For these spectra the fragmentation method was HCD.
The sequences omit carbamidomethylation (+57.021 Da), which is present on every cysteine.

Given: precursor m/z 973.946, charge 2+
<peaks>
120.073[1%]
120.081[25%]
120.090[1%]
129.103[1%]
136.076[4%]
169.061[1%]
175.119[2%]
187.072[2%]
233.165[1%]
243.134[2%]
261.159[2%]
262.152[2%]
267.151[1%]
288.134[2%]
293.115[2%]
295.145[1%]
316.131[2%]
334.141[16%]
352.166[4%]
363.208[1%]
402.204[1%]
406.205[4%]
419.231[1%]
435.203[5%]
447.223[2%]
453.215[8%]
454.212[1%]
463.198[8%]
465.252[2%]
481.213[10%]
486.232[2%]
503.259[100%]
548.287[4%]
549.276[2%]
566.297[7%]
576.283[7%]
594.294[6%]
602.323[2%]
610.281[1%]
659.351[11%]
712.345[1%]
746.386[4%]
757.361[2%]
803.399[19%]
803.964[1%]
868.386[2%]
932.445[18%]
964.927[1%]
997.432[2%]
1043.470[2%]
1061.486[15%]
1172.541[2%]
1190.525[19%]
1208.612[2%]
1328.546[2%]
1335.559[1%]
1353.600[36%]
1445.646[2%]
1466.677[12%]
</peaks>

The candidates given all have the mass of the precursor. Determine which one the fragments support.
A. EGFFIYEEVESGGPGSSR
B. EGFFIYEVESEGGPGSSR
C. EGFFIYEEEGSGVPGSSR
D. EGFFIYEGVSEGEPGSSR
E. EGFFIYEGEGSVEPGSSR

Option C. Matched b and y ions stand at 14 for A, 13 for B, 19 for C, 13 for D and 13 for E.

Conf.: 99%
Identified fragments: 120.081 immonium F, 136.076 immonium Y, 169.061 b2-H2O, 175.119 y1, 187.072 b2, 233.165 int(FI-CO), 261.159 int(FI), 262.152 y2, 267.151 int(FF-CO), 293.115 int(YE), 295.145 int(FF), 316.131 b3-H2O, 334.141 b3, 352.166 int(GFF), 402.204 y9++, 406.205 y4, 453.215 a4, 463.198 b4-H2O, 465.252 int(GFFI), 481.213 b4, 486.232 y5-NH3, 503.259 y5, 566.297 a5, 576.283 b5-H2O, 594.294 b5, 602.323 y6, 659.351 y7, 746.386 y8, 757.361 b6, 803.399 y9, 868.386 b7-H2O, 932.445 y10, 964.927 parent-H2O++, 997.432 b8-H2O, 1043.470 y11-H2O, 1061.486 y11, 1190.525 y12, 1353.600 y13, 1466.677 y14